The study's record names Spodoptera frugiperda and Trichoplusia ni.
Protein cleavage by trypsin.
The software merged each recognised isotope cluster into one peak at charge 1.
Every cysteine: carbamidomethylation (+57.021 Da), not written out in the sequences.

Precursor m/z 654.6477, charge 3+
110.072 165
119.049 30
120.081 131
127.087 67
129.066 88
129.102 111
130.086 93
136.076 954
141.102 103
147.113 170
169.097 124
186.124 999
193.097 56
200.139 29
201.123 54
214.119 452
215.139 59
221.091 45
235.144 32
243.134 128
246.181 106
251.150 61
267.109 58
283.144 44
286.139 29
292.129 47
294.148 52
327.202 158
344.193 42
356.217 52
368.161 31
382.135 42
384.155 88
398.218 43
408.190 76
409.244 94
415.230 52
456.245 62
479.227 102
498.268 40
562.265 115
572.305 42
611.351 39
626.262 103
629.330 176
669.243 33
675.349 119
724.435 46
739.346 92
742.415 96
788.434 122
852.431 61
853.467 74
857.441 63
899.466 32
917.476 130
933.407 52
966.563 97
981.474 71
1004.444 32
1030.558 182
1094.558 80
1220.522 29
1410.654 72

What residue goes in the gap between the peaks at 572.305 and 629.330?
The gap is 57.025, which matches glycine (G), residue mass 57.021.

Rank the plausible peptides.
AGYFLHEDATDLGYYVK (almost certain, 99%)

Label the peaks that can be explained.
147.113 -> y1, 246.181 -> y2, 409.244 -> y3, 572.305 -> y4, 629.330 -> y5, 742.415 -> y6, 857.441 -> y7, 1410.654 -> y12, 129.066 -> b2, 292.129 -> b3, 933.407 -> b8, 1004.444 -> b9, 1220.522 -> b11, 129.102 -> y1-18, 130.086 -> y1-17, 981.474 -> p^2, 286.139 -> int DLG, 368.161 -> int GYF, 382.135 -> int HED, 384.155 -> int GYY, 398.218 -> int FLH, 110.072 -> immonium H, 120.081 -> immonium F, 136.076 -> immonium Y

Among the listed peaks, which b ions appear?
b2, b3, b8, b9 and b11.

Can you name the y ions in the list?
y1, y2, y3, y4, y5, y6, y7 and y12.

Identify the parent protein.
Glucosidase II subunit alpha (L8B8V1, Spodoptera frugiperda), residues 445 to 461 (not unique: other genes encoding it, 2).